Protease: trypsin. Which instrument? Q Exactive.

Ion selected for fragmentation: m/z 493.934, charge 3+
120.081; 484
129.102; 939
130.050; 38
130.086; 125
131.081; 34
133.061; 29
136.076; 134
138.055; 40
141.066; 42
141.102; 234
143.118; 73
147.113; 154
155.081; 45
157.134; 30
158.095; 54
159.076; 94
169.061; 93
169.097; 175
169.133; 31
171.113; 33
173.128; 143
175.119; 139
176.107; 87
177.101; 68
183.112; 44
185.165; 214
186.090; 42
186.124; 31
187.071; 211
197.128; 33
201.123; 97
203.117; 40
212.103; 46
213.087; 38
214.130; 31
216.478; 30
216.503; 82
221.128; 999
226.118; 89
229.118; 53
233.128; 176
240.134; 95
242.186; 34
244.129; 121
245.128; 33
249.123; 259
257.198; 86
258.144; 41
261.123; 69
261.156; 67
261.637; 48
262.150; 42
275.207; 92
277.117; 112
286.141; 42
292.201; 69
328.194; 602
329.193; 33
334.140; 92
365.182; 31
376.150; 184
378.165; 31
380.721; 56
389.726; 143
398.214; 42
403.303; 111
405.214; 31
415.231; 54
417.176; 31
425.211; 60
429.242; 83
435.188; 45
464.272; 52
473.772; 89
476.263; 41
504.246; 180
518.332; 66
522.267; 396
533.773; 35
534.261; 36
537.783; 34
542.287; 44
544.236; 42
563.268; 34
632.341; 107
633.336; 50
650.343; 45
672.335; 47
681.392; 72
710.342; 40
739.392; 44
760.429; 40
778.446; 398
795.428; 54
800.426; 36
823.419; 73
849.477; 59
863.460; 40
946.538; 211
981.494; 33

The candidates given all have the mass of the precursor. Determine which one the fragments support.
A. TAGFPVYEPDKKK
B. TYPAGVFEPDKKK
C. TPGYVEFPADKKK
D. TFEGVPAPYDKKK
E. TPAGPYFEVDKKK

Result: D, TFEGVPAPYDKKK. How many b and y ions match? 4 for A, 4 for B, 4 for C, 14 for D and 4 for E.

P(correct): 99%
Explained peaks:
120.081: F immonium
129.102: y1-H2O
130.086: y1-NH3
136.076: Y immonium
147.113: y1
221.128: a2
249.123: b2
257.198: y2-H2O
275.207: y2
286.141: int(EGV)
334.140: int(FEG)
376.150: int(PYD)
378.165: b3
380.721: y6-H2O²⁺
389.726: y6²⁺
403.303: y3
417.176: b4-H2O
435.188: b4
473.772: y8²⁺
504.246: int(PYDK)
518.332: y4
534.261: b5
632.341: int(PYDKK)
672.335: int(PAPYDK)
681.392: y5
760.429: y6-H2O
778.446: y6
849.477: y7
946.538: y8